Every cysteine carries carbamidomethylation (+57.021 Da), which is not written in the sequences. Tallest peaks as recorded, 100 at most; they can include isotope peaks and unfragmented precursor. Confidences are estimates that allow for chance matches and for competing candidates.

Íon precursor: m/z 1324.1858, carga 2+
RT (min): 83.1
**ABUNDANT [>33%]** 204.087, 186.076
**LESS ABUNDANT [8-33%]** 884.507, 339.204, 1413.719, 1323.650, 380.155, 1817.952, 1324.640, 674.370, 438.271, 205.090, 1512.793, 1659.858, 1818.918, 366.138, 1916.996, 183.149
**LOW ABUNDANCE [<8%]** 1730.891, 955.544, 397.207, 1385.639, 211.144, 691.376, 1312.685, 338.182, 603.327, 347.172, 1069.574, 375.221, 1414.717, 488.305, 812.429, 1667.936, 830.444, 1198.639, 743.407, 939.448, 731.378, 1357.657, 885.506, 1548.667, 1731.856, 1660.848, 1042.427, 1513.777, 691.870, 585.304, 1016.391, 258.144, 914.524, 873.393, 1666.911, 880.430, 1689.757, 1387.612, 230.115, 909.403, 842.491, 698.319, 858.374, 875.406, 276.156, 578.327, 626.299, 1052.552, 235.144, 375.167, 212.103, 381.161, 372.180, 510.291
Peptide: AGTYPIQVSAFVTNENAPIADIVEK
Reliability: 99%
Also possible: none in contention
PTMs: none
Molecular formula: C119H187N29O39
Calculated mass: 2646.3541 Da
Error: +1.1 ppm
Explained intensity: 41%
Bond coverage: 17 of 24
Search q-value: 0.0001
Order taken from the database: A1-T3, Y4-Q7, P18-I19, E24-K25
Peak identities:
m/z 276.156: y2
m/z 375.221: y3
m/z 488.305: y4
m/z 603.327: y5
m/z 674.370: y6
m/z 884.507: y8
m/z 955.544: y9
m/z 1069.574: y10
m/z 1198.639: y11
m/z 1312.685: y12
m/z 1413.719: y13
m/z 1512.793: y14
m/z 1659.858: y15
m/z 1730.891: y16
m/z 1817.952: y17
m/z 1916.996: y18
m/z 230.115: b3
m/z 731.378: b7
m/z 830.444: b8
m/z 258.144: y2-H2O
m/z 1052.552: y10-NH3
m/z 212.103: b3-H2O
m/z 375.167: b4-H2O
m/z 585.304: b6-H2O
m/z 812.429: b8-H2O
m/z 339.204: int(PIQ)
m/z 397.207: int(PIAD)
m/z 438.271: int(PIQV)
m/z 510.291: int(PIADI)
m/z 885.506: y8 iso1
m/z 1414.717: y13 iso1
m/z 1660.848: y15 iso1

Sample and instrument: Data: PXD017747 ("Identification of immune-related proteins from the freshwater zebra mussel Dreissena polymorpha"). Organism(s): Dreissena polymorpha. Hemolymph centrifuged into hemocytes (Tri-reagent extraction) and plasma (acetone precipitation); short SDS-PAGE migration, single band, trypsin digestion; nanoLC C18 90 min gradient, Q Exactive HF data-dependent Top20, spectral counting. Proteins were proteolysed with trypsin. Measurements were performed with Q Exactive HF as the instrument.